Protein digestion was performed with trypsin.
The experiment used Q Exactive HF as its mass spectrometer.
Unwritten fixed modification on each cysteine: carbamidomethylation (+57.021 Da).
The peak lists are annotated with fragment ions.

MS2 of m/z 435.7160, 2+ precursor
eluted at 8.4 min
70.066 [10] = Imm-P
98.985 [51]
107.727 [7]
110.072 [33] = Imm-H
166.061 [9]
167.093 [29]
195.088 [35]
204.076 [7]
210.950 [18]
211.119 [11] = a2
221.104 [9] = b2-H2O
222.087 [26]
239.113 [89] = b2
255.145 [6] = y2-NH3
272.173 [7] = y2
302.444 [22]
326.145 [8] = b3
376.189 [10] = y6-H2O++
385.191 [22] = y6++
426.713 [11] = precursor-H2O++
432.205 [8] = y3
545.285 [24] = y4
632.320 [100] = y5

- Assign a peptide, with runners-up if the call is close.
  THSLCPR - confident, 99%

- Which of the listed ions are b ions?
  b2 and b3.